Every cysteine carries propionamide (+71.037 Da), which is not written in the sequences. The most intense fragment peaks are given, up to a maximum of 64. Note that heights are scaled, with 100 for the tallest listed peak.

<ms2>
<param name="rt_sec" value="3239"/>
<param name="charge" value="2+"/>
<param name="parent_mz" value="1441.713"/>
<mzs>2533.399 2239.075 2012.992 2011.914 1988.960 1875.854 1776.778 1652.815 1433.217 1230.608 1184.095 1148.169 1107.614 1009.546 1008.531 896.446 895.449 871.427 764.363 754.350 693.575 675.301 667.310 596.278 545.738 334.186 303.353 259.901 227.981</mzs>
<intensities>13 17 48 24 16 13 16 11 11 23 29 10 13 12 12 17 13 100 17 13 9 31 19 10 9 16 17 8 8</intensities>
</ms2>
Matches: {"TTQAN(+0.98)KHIIVACEGNPYVPVHFDASV": 0.35, "TTQ(+0.98)ANKHIIVACEGNPYVPVHFDASV": 0.15}
Measured neutral mass: 2881.411 Da
Labelled peaks for the first candidate: 334.186 [internal PVH] | 596.278 [internal PVHFD] | 675.301 [y6] | 764.363 [b7-H2O] | 871.427 [y8] | 895.449 [b8] | 1008.531 [b9] | 1107.614 [b10] | 1230.608 [y11] | 1433.217 [parent-NH3^2+] | 1652.815 [b15]

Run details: The sample originates from Mus musculus. Conditions of this sample: strain: NIH-3T3; material: fibroblast cells; treatment: retroviral transduction of ARHGAP36-LAP; time: 24 hours after transduction; medium: DMEM with 10% calf serum; extract: LAP tandem affinity purification (anti-GFP and S-protein beads), on-bead digest. Protein cleavage by trypsin.